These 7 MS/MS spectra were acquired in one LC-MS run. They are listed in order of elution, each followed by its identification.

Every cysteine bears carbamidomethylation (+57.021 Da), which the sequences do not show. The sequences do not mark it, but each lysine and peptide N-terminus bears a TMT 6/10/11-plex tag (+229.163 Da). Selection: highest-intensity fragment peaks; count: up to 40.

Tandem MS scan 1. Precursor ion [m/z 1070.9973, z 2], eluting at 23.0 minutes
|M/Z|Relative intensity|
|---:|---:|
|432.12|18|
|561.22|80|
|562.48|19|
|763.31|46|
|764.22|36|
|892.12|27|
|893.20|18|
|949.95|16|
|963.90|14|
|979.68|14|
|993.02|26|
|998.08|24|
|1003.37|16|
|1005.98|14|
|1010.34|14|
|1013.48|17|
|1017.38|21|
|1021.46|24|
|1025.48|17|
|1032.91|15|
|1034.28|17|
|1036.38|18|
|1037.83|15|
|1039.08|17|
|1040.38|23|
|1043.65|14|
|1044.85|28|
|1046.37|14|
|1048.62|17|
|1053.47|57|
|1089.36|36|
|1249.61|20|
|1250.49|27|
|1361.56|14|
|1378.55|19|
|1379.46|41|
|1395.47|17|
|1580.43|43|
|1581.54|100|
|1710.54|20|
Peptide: SDSEDEGSTQEADGQK (fairly high, 90%)
Mods: only the fixed ones
Intensity explained: 30%
Bond coverage: 5 of 15
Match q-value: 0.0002
Explained peaks: 432.12: b2, 561.22: y3, 763.31: b5, 892.12: b6, 893.20: b6 13C, 1036.38: b8, 1249.61: y10, 1361.56: y11-NH3, 1378.55: y11, 1580.43: b13

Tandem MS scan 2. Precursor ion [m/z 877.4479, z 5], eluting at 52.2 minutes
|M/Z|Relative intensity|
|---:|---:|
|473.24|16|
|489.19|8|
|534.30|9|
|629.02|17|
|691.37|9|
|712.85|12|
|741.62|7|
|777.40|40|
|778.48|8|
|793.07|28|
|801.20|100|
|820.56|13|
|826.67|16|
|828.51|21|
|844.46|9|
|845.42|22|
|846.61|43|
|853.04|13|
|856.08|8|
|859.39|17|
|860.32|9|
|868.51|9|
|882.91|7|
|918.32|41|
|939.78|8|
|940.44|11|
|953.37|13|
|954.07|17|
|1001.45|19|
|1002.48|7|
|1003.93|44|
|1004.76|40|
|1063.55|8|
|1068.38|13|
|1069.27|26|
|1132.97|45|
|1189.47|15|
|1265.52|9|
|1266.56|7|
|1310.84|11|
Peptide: ATEEPEDVRPEAPLDQEQITAAYPVEHSQLEAHPK (fairly high, 90%)
Mods: only the fixed ones
Intensity explained: 51%
Bond coverage: 10 of 34
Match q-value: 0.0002
Explained peaks: 473.24: y2, 629.02: b9++, 741.62: b11++, 777.40: b12++, 801.20: y12++, 868.51: b6-H2O or y21-H2O+++, 918.32: y14++, 940.44: b15++, 1001.45: b7, 1002.48: b7 13C, 1003.93: b16++ or y16++, 1068.38: b17++, 1132.97: b18++, 1189.47: y19++ or b19++, 1310.84: y21++ or b22++

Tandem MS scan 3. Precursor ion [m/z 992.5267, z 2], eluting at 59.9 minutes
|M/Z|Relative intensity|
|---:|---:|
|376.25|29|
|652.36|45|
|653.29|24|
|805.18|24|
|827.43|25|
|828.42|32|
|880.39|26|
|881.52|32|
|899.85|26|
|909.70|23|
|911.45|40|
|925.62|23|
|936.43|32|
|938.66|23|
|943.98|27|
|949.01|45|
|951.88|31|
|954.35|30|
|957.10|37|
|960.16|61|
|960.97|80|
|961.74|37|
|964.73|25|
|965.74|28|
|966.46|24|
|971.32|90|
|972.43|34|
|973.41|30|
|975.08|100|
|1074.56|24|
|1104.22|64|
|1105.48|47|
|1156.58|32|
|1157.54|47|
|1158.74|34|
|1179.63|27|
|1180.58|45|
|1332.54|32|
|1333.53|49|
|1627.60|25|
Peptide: QISCSPSDLDYLK (fairly high, 90%)
Mods: only the fixed ones
Intensity explained: 26%
Bond coverage: 4 of 12
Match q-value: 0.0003
Explained peaks: 376.25: y1, 652.36: y3, 653.29: y3 13C, 805.18: b5, 880.39: y5, 971.32: b7-H2O, 972.43: b7-H2O 13C, 1104.22: b8, 1179.63: y8, 1332.54: b10

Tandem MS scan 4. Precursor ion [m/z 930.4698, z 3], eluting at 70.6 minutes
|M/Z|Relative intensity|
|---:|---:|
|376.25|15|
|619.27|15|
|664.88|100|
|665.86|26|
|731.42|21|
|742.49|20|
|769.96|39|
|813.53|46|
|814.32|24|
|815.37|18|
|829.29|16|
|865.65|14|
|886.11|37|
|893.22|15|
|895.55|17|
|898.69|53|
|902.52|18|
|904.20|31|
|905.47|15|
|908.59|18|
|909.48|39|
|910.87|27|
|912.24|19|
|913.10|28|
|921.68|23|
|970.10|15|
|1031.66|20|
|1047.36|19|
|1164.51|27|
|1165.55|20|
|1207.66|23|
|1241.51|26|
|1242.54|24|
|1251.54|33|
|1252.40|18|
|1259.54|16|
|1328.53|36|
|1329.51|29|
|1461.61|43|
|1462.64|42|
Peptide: NILDSDNYSPIPVTSEEM[+15.9949]YK (fairly high, 90%)
Mods: oxidation on M18
Intensity explained: 52%
Bond coverage: 6 of 19
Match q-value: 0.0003
Source protein: Exocyst complex component (EXOC6B, A0A0B8S087)
Position in protein: 447-466
Explained peaks: 376.25: y1, 664.88: y9++, 731.42: b11++, 769.96: y11++, 813.53: y12++, 829.29: b13++, 886.11: y13-H2O++, 1031.66: y6, 1164.51: b8, 1165.55: b8 13C, 1207.66: b19++, 1251.54: b9, 1252.40: b9 13C, 1328.53: y9, 1329.51: y9 13C, 1461.61: b11, 1462.64: b11 13C

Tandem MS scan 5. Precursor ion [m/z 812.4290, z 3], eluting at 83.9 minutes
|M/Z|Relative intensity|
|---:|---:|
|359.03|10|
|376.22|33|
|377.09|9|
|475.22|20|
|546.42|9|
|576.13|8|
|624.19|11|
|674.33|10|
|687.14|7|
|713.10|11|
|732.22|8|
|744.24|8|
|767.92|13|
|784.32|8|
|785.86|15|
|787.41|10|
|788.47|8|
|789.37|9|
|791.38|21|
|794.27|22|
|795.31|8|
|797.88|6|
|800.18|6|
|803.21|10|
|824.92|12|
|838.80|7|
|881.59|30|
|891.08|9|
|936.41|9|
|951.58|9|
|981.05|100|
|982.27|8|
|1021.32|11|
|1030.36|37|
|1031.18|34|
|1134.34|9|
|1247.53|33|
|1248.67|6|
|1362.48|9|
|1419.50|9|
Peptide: YEEVSVSGYEEFIQAVK (fairly high, 90%)
Mods: only the fixed ones
Intensity explained: 53%
Bond coverage: 8 of 16
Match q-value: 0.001
Explained peaks: 376.22: y1, 377.09: y1 13C, 475.22: y2, 546.42: y3, 674.33: y4, 687.14: b10++, 732.22: b4-H2O, 787.41: y5, 791.38: y12-NH3++ or y12-H2O++, 800.18: y12++, 824.92: b12++, 881.59: b13++, 936.41: b6, 981.05: b15++, 1030.36: b16++

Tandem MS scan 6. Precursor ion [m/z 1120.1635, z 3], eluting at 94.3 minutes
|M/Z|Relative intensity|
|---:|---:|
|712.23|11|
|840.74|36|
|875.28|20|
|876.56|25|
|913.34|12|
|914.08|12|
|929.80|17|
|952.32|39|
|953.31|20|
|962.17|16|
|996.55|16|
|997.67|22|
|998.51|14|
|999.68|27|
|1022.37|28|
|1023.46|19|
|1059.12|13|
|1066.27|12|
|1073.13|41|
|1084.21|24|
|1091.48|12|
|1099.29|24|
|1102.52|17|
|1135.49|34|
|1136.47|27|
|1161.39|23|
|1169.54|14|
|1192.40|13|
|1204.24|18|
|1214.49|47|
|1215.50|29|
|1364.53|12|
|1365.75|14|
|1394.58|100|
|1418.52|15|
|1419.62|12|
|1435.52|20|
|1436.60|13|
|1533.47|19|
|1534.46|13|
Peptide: M[+15.9949]TYAYFLGGDAGDAFDGFDFGDDSSDK (high, 99%)
Mods: oxidation on M1
Intensity explained: 66%
Bond coverage: 14 of 26
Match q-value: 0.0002
Explained peaks: 712.23: b4, 840.74: y13++, 875.28: b5, 876.56: y14++, 913.34: b15++, 952.32: y7, 953.31: y7 13C, 997.67: y17++, 1022.37: b6, 1023.46: b6 13C, 1073.13: b18++, 1084.21: y19++, 1099.29: y8, 1135.49: b7, 1136.47: b7 13C, 1192.40: b8, 1204.24: b20++, 1214.49: y9, 1215.50: y9 13C, 1364.53: b10, 1418.52: y11, 1419.62: y11 13C, 1435.52: b11, 1436.60: b11 13C, 1533.47: y12, 1534.46: y12 13C

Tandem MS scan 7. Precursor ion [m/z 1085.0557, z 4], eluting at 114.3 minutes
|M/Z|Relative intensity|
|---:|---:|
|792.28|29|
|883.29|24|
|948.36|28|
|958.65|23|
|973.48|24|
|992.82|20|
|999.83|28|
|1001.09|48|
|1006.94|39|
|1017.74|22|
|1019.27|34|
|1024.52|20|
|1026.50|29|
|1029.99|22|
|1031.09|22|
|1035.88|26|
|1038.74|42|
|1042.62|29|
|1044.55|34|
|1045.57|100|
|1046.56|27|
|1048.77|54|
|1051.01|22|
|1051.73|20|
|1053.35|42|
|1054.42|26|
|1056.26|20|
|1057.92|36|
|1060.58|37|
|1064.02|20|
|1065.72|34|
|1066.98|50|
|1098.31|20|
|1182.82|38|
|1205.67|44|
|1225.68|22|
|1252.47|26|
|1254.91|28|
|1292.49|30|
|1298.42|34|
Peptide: VGNVQELSELSEQVLETLHDAMHETLCPGVTDISK (fairly high, 90%)
Mods: only the fixed ones
Intensity explained: 33%
Bond coverage: 8 of 34
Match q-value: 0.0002
Explained peaks: 792.28: y5, 948.36: y7, 973.48: b24+++, 1045.57: y8, 1046.56: y8 13C, 1056.26: b8, 1098.31: b27+++, 1182.82: b30+++, 1205.67: y9, 1225.68: b20++, 1292.49: b33+++, 1298.42: y21++ or b10

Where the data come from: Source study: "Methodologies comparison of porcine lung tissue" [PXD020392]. Organism: Sus scrofa domesticus. The study compares lung proteomes of control pigs and pigs that breathed hydrogen sulfide, using this as a test case for MS2, SPS-MS3 and real-time-search MS3 acquisition of TMT-labelled peptides. All conditions are pooled in one TMT 11-plex, so each run holds a mix of control and H2S samples and differs only in acquisition method. Sample conditions: material: lung tissue; tmt mix: control and hydrogen sulfide inhalation lung samples; fraction: fraction 4. Cleavage enzyme: trypsin. The measurements used Orbitrap Fusion Lumos as the mass spectrometer and CID for fragmentation. Low-resolution MS/MS; allow 0.5 m/z on fragment masses.